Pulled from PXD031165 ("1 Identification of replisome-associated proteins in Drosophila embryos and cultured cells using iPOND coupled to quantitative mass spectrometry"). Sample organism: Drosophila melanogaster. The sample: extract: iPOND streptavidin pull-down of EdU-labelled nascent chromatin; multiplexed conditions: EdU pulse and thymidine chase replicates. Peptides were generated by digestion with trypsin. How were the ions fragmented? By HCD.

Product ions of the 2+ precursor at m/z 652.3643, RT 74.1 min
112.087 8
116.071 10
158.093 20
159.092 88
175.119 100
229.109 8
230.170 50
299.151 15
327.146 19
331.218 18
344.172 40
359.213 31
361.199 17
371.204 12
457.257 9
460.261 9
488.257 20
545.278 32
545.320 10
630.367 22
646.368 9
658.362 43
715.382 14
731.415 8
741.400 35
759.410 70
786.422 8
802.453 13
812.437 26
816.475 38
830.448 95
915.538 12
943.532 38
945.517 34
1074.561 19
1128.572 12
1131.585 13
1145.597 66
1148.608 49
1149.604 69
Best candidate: [+229.1629]-EEGLTALWR
Estimated confidence: near certain, 99%
Modifications: a TMT 6/10/11-plex tag on the N-terminus; Molecular formula: C56[13C]4H95N14[15N]O17; Calculated monoisotopic mass: 1302.7135 Da; Mass error: +0.4 ppm; Bond coverage: 8 of 8; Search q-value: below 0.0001; Species: Drosophila melanogaster; Precursor neutral mass: 1302.714 Da; Residues whose order the peaks leave open: none
Peak annotations:
112.087 8 R-NH3 immonium
116.071 10 ?
158.093 20 y1-NH3
159.092 88 W immonium
175.119 100 y1
229.109 8 ?
230.170 50 cleaved tag
299.151 15 ?
327.146 19 ?
331.218 18 a1
344.172 40 y2-NH3
359.213 31 b1
361.199 17 y2
371.204 12 ?
457.257 9 y3-NH3
460.261 9 a2
488.257 20 b2
545.278 32 b3
545.320 10 y4
630.367 22 a4
646.368 9 y5
658.362 43 b4
715.382 14 ?
731.415 8 a5
741.400 35 b5-H2O
759.410 70 b5
786.422 8 ?
802.453 13 a6
812.437 26 b6-H2O
816.475 38 y7
830.448 95 b6
915.538 12 a7
943.532 38 b7
945.517 34 y8
1074.561 19 ?
1128.572 12 ?
1131.585 13 ?
1145.597 66 ?
1148.608 49 ?
1149.604 69 ?